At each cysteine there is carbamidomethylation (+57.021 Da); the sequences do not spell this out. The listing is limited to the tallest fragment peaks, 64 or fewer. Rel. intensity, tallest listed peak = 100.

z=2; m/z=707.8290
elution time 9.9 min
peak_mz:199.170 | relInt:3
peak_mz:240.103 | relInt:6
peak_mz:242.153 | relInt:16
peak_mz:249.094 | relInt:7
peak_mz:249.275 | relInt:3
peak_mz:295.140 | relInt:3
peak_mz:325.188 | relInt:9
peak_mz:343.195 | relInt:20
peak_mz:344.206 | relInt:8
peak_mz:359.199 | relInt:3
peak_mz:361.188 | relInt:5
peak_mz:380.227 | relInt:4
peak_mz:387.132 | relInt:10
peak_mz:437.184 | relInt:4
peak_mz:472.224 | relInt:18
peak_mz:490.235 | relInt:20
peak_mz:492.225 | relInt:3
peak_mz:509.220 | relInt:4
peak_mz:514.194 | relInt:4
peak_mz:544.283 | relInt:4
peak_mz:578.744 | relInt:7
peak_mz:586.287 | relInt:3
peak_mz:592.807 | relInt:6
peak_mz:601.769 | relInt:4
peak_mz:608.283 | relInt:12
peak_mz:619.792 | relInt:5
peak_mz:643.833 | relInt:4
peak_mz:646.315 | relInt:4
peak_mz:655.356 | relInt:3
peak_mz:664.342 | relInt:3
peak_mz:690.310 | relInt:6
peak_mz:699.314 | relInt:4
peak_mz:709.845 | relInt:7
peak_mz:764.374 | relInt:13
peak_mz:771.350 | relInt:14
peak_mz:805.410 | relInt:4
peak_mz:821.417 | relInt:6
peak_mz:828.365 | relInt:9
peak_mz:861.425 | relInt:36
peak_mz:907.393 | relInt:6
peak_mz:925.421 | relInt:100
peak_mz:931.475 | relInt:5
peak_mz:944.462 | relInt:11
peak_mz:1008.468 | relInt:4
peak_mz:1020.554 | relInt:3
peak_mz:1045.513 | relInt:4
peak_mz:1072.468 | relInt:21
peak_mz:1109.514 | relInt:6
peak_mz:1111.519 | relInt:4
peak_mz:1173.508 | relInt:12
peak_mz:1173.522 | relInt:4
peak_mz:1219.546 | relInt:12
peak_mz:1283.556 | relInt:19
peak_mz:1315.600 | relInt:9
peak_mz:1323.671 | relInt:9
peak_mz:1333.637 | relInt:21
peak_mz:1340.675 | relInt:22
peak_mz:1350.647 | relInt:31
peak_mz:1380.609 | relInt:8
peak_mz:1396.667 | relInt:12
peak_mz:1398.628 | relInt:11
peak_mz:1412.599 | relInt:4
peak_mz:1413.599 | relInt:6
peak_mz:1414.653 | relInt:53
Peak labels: 608.28 = y5 | 771.35 = y6 +Y | 828.37 = y7 +G | 925.42 = y8 +P | 1072.47 = y9 +M(+15.99) | 1173.51 = y10 +T | 242.15 = b2 +IQ | 343.20 = b3 +T | 490.24 = b4 +M(+15.99) | 544.28 = y5-CH4SO | 764.37 = y7-CH4SO | 861.43 = y8-CH4SO | 1109.51 = y10-CH4SO | 578.74 = y10-NH3 2+ | 1283.56 = y11-H2O | 325.19 = b3-H2O | 472.22 = b4-H2O | 699.31 = precursor-NH3 2+ | 1414.65 = precursor
Possible peptides:
#1 IQTM(+15.99)PGYANTM(+15.99)R	99%
PTMs: oxidation on M4 and oxidation on M11; Molecular formula: C58H95N17O20S2; Share of listed intensity explained: 56%; Bond coverage: 6 of 11; Order not shown by the fragments: I1-Q2, A8-R12

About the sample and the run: Cleaved with trypsin. The peptides were measured on timsTOF Pro.